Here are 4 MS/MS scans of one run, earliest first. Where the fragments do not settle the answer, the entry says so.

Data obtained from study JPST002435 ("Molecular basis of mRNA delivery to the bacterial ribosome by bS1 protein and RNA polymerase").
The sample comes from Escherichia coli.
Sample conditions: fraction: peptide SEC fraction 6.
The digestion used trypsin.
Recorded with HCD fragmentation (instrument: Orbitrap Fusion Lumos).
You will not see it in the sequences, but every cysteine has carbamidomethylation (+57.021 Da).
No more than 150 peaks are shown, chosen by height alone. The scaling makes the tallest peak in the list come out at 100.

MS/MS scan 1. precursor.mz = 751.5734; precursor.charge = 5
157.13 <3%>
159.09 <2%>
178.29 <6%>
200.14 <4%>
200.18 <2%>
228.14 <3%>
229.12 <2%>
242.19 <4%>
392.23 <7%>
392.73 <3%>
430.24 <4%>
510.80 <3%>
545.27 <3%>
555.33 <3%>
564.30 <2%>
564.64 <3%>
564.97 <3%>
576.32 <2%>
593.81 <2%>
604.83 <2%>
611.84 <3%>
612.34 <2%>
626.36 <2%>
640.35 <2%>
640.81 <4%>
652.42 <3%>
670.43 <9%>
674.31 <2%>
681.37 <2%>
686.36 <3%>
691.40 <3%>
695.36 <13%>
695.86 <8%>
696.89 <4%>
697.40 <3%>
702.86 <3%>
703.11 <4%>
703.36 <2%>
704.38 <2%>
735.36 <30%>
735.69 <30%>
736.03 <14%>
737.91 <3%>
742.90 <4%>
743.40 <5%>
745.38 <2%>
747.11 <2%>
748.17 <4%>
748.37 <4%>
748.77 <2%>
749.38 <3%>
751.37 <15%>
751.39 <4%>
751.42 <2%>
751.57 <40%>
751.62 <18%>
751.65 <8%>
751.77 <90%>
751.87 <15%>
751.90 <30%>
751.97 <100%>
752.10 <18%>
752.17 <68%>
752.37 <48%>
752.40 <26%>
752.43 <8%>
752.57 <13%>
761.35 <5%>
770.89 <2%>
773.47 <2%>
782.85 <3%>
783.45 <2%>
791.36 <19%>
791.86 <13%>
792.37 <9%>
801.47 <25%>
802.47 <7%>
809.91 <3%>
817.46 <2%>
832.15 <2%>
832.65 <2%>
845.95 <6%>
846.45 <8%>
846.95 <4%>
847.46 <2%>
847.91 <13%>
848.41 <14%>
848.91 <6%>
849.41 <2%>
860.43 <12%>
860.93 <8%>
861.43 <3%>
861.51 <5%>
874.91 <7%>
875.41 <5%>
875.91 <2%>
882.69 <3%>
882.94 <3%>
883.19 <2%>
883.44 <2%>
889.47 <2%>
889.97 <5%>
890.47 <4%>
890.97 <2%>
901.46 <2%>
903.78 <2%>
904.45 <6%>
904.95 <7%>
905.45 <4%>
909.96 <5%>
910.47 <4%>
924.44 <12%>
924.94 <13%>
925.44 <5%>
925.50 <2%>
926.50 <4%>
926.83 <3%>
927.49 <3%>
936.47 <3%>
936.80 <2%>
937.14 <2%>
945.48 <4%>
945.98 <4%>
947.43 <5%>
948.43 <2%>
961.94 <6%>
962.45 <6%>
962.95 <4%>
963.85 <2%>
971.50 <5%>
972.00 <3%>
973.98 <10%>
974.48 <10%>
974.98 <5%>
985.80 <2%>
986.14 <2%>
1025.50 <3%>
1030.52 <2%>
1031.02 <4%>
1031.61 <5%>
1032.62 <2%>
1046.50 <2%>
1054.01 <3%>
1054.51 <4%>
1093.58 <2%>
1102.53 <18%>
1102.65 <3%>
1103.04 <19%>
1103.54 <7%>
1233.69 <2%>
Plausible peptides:
#1 QRLEHLCEAE[Methyl]WDLLVVDEAHHLVWSEDAPSR, 10%
#2 QRLEHLCE[Methyl]AEWDLLVVDEAHHLVWSEDAPSR, 10%
#3 QRLE[Methyl]HLCEAEWDLLVVDEAHHLVWSEDAPSR, 10%
#4 QR[Methyl]LEHLCEAEWDLLVVDEAHHLVWSEDAPSR, 5%
#5 other, 65%
The peaks do not settle the modification site.
Interpreted peaks, taking the likeliest candidate:
159.09 → immonium W
430.24 → y4
545.27 → y5
640.81 → b10 2+
674.31 → y6
748.17 → p-NH3 5+
748.37 → p-NH3 5+ isotope
751.57 → p 5+
751.77 → p 5+ isotope
751.97 → p 5+ 2nd isotope
752.17 → p 5+ 3rd isotope
761.35 → y7
782.85 → b12-NH3 2+
791.36 → b12 2+
791.86 → b12 2+ isotope
792.37 → b12 2+ 2nd isotope
847.91 → b13 2+
848.41 → b13 2+ isotope
848.91 → b13 2+ 2nd isotope
849.41 → b13 2+ 3rd isotope
874.91 → y15 2+
875.41 → y15 2+ isotope
875.91 → y15 2+ 2nd isotope
904.45 → b14 2+
904.95 → b14 2+ isotope
905.45 → b14 2+ 2nd isotope
924.44 → y16 2+
924.94 → y16 2+ isotope
925.44 → y16 2+ 2nd isotope
936.47 → b23 3+
936.80 → b23 3+ isotope
937.14 → b23 3+ 2nd isotope
947.43 → y8
948.43 → y8 isotope
973.98 → y17 2+
974.48 → y17 2+ isotope
974.98 → y17 2+ 2nd isotope
1030.52 → y18 2+
1031.02 → y18 2+ isotope
1046.50 → y9

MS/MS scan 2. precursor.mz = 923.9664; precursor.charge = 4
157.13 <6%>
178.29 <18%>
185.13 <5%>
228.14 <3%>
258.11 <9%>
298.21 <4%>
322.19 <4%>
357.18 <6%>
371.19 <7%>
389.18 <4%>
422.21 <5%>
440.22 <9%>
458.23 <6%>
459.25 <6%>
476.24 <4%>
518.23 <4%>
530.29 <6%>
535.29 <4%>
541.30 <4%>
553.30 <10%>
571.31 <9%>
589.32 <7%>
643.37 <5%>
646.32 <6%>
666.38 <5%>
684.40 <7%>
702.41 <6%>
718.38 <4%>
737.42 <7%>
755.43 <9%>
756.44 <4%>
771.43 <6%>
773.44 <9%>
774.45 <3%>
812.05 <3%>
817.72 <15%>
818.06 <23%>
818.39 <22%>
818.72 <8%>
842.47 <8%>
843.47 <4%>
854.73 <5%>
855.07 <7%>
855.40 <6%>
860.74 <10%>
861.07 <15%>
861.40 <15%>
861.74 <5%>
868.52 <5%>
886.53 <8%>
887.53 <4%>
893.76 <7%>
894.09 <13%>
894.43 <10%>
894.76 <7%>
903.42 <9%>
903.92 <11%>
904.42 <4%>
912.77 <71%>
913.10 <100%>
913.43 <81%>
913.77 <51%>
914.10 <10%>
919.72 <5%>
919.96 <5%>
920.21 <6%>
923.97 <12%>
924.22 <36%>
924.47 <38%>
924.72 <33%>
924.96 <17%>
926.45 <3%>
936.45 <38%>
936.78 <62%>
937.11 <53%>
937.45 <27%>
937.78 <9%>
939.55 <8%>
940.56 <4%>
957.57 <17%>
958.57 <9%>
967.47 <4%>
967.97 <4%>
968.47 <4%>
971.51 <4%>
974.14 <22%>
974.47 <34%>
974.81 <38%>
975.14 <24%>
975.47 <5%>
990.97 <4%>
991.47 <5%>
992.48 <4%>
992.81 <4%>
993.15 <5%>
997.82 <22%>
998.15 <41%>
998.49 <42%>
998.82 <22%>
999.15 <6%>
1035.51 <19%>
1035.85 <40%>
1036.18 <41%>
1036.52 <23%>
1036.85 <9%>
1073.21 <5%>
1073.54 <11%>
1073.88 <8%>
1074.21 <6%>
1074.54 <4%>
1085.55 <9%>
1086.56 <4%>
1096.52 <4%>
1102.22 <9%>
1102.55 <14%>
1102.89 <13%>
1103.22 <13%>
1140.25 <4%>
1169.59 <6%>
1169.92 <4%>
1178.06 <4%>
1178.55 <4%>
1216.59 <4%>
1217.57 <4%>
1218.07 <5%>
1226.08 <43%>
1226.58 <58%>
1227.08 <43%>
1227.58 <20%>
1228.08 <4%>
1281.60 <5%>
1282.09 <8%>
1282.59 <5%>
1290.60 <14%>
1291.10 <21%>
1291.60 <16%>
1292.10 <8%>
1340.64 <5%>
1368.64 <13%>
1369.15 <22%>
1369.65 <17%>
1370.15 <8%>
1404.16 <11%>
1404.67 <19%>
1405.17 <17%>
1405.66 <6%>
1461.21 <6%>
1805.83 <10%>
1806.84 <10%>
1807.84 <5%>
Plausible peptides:
#1 TSSLSILAIAGVEPYQEKPGEE[Methyl]YMNEAQLAHFR, 45%
#2 TSSLSILAIAGVEPYQEKPGE[Methyl]EYMNEAQLAHFR, 40%
The peaks do not settle the modification site.
Taxon: Escherichia coli
Interpreted peaks, taking the likeliest candidate:
157.13 → int. LA-CO
185.13 → int. LA
228.14 → int. AGV
258.11 → b3-H2O
298.21 → int. ILA
322.19 → y2
357.18 → int. AGVE
371.19 → b4-H2O
389.18 → int. PYQ
458.23 → b5-H2O
459.25 → y3
476.24 → b5
518.23 → int. EPYQ
530.29 → y4
571.31 → b6-H2O
589.32 → b6
643.37 → y5
646.32 → int. PYQEK
684.40 → b7-H2O
702.41 → b7
755.43 → b8-H2O
756.44 → b8-H2O isotope
771.43 → y6
773.44 → b8
774.45 → b8 isotope
817.72 → y20 3+
818.06 → y20 3+ isotope
818.39 → y20 3+ 2nd isotope
818.72 → y20 3+ 3rd isotope
842.47 → y7
843.47 → y7 isotope
860.74 → y21 3+
861.07 → y21 3+ isotope
861.40 → y21 3+ 2nd isotope
861.74 → y21 3+ 3rd isotope
868.52 → b9-H2O
886.53 → b9
887.53 → b9 isotope
893.76 → y22 3+
894.09 → y22 3+ isotope
894.43 → y22 3+ 2nd isotope
894.76 → y22 3+ 3rd isotope
903.42 → y15 2+
903.92 → y15 2+ isotope
904.42 → y15 2+ 2nd isotope
912.77 → y23 3+
913.10 → y23 3+ isotope
913.43 → y23 3+ 2nd isotope
913.77 → y23 3+ 3rd isotope
919.72 → p-NH3 4+
919.96 → p-NH3 4+ isotope
920.21 → p-NH3 4+ 2nd isotope
923.97 → p 4+
924.22 → p 4+ isotope
924.47 → p 4+ 2nd isotope
924.72 → p 4+ 3rd isotope
936.45 → y24 3+
936.78 → y24 3+ isotope
937.11 → y24 3+ 2nd isotope
937.45 → y24 3+ 3rd isotope
939.55 → b10-H2O
940.56 → b10-H2O isotope
957.57 → b10
958.57 → b10 isotope
967.47 → y16 2+
967.97 → y16 2+ isotope
968.47 → y16 2+ 2nd isotope
971.51 → y8
974.14 → y25 3+
974.47 → y25 3+ isotope
974.81 → y25 3+ 2nd isotope
975.14 → y25 3+ 3rd isotope
997.82 → y26 3+
998.15 → y26 3+ isotope
998.49 → y26 3+ 2nd isotope
998.82 → y26 3+ 3rd isotope
1035.51 → y27 3+
1035.85 → y27 3+ isotope
1036.18 → y27 3+ 2nd isotope
1036.52 → y27 3+ 3rd isotope
1073.21 → y28 3+
1073.54 → y28 3+ isotope
1073.88 → y28 3+ 2nd isotope
1074.21 → y28 3+ 3rd isotope
1085.55 → y9
1086.56 → y9 isotope
1102.22 → y29 3+
1102.55 → y29 3+ isotope
1102.89 → y29 3+ 2nd isotope
1103.22 → y29 3+ 3rd isotope
1216.59 → y10
1217.57 → y20-NH3 2+
1218.07 → y20-NH3 2+ isotope
1226.08 → y20 2+
1226.58 → y20 2+ isotope
1227.08 → y20 2+ 2nd isotope
1227.58 → y20 2+ 3rd isotope
1281.60 → y21-H2O 2+
1282.09 → y21-H2O 2+ isotope
1282.59 → y21-H2O 2+ 2nd isotope
1290.60 → y21 2+
1291.10 → y21 2+ isotope
1291.60 → y21 2+ 2nd isotope
1292.10 → y21 2+ 3rd isotope
1368.64 → y23 2+
1369.15 → y23 2+ isotope
1369.65 → y23 2+ 2nd isotope
1370.15 → y23 2+ 3rd isotope
1404.16 → y24 2+
1404.67 → y24 2+ isotope
1405.17 → y24 2+ 2nd isotope
1405.66 → y24 2+ 3rd isotope
1805.83 → y15
1806.84 → y15 isotope
1807.84 → y15 2nd isotope

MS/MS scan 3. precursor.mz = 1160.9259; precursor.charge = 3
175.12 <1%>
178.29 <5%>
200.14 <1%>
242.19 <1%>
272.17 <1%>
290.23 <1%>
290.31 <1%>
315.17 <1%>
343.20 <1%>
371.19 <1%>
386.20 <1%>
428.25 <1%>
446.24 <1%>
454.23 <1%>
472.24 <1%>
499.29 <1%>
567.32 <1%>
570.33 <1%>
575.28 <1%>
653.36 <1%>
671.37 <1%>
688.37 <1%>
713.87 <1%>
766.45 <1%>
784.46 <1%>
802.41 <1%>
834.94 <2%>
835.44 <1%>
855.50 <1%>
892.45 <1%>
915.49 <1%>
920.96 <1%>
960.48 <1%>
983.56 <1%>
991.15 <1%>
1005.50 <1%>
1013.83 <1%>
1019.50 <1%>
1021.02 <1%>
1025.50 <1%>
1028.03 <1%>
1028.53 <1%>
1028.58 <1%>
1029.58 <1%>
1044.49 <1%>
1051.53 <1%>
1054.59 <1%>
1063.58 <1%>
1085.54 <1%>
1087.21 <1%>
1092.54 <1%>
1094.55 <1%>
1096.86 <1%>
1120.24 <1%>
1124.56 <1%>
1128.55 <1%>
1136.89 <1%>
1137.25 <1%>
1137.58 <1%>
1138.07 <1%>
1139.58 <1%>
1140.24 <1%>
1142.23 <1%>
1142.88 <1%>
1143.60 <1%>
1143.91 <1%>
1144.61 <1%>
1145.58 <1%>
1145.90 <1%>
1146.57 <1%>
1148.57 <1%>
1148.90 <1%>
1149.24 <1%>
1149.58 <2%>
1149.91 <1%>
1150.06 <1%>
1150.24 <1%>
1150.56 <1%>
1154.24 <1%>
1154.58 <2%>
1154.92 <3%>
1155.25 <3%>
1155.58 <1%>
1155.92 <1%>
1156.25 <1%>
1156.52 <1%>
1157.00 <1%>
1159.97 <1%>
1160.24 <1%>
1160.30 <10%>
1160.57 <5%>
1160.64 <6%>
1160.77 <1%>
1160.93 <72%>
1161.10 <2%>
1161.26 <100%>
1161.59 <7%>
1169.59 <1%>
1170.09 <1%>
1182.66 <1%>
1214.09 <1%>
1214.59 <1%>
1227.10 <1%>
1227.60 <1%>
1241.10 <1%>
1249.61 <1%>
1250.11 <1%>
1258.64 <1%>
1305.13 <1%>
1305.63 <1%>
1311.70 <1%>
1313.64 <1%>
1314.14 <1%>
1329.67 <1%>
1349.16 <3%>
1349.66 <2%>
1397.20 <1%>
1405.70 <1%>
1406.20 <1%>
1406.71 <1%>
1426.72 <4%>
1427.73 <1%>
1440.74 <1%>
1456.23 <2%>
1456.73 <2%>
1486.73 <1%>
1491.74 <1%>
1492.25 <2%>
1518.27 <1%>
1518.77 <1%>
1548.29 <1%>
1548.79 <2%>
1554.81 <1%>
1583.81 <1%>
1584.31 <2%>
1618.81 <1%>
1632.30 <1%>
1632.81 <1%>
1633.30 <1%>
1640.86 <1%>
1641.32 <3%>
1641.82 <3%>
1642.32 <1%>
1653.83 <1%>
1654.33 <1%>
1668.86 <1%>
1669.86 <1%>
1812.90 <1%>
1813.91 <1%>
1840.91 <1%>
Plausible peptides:
#1 AKN[Deamidated]ALATIAQAQEESLGDNKPADDLLNLEGVDR, 99%
Calculated mass: 3479.7380 Da
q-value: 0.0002
Taxon: Escherichia coli
Interpreted peaks:
175.12 → y1
200.14 → b2
315.17 → b3
371.19 → int. N[Deamidated]ALA
386.20 → b4
428.25 → b9 2+
446.24 → y4
499.29 → b5
570.33 → b6
575.28 → y5
653.36 → b7-H2O
671.37 → b7
688.37 → y6
713.87 → y13 2+
766.45 → b8-H2O
784.46 → b8
802.41 → y7
834.94 → y15 2+
835.44 → y15 2+ isotope
855.50 → b9
892.45 → y16 2+
915.49 → y8
920.96 → y17 2+
983.56 → b10
1021.02 → y19 2+
1028.03 → b20 2+
1028.53 → b20 2+ isotope
1028.58 → y9
1029.58 → y9 isotope
1054.59 → b11
1085.54 → y20 2+
1094.55 → y31 3+
1137.25 → y32 3+
1137.58 → y32 3+ isotope
1143.60 → y10
1144.61 → y10 isotope
1150.06 → y21 2+
1150.56 → y21 2+ isotope
1160.93 → p 3+
1161.26 → p 3+ isotope
1161.59 → p 3+ 2nd isotope
1169.59 → b23 2+
1170.09 → b23 2+ isotope
1182.66 → b12
1214.09 → y22 2+
1214.59 → y22 2+ isotope
1227.10 → b24 2+
1227.60 → b24 2+ isotope
1241.10 → y23-NH3 2+
1249.61 → y23 2+
1250.11 → y23 2+ isotope
1258.64 → y11
1305.13 → y24-NH3 2+
1305.63 → y24-NH3 2+ isotope
1311.70 → b13
1313.64 → y24 2+
1314.14 → y24 2+ isotope
1329.67 → y12
1349.16 → y25 2+
1349.66 → y25 2+ isotope
1397.20 → b27 2+
1405.70 → y26 2+
1406.20 → y26 2+ isotope
1406.71 → y26 2+ 2nd isotope
1426.72 → y13
1427.73 → y13 isotope
1440.74 → b14
1456.23 → y27 2+
1456.73 → y27 2+ isotope
1491.74 → y28 2+
1492.25 → y28 2+ isotope
1518.27 → b29 2+
1518.77 → b29 2+ isotope
1548.29 → y29 2+
1548.79 → y29 2+ isotope
1554.81 → y14
1583.81 → y30 2+
1584.31 → y30 2+ isotope
1632.30 → y31-H2O 2+
1632.81 → y31-H2O 2+ isotope
1633.30 → y31-H2O 2+ 2nd isotope
1640.86 → b16
1641.32 → y31 2+
1641.82 → y31 2+ isotope
1642.32 → y31 2+ 2nd isotope
1653.83 → b32 2+
1654.33 → b32 2+ isotope
1668.86 → y15
1669.86 → y15 isotope
1812.90 → b18
1813.91 → b18 isotope
1840.91 → y17

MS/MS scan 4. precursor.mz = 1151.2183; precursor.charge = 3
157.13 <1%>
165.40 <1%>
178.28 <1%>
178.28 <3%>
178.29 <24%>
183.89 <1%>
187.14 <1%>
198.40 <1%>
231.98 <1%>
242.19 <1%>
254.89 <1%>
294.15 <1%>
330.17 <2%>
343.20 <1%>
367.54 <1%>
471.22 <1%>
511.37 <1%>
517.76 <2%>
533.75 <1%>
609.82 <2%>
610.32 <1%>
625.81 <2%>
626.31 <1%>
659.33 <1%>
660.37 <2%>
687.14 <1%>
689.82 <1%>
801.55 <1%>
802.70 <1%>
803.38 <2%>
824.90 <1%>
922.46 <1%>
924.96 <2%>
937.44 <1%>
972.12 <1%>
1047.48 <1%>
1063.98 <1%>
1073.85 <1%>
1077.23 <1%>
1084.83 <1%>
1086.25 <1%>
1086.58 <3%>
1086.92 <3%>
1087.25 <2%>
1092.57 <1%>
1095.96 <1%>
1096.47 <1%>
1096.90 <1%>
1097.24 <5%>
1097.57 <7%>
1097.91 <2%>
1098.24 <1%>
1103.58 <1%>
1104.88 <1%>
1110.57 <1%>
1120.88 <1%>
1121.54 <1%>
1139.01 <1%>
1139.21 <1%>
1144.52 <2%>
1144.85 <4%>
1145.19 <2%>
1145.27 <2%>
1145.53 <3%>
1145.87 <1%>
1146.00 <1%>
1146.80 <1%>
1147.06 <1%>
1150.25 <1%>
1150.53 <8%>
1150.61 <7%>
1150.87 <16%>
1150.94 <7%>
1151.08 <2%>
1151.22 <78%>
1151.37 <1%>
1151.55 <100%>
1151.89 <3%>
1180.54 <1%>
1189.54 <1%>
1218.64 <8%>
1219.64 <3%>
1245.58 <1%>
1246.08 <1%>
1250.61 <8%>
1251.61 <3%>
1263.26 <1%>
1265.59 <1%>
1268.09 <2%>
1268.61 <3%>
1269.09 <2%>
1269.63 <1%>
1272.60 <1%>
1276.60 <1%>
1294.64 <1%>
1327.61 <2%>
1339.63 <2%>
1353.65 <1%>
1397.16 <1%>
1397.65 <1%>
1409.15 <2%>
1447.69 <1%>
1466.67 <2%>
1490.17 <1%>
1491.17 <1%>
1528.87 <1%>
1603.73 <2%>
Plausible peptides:
#1 SLEANNGHDGTWIAHPGLADTAMAVFN[Deamidated]DILGSR, 85%
#2 other, 15%
Calculated mass: 3450.6263 Da
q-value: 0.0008
Taxon: Escherichia coli
Interpreted peaks:
330.17 → b3
660.37 → y6
922.46 → y8
924.96 → y18 2+
1092.57 → y10
1096.47 → b11
1151.22 → p 3+
1151.55 → p 3+ isotope
1151.89 → p 3+ 2nd isotope
1180.54 → b23 2+
1265.59 → b25 2+
1294.64 → y12
1466.67 → b14
1603.73 → b15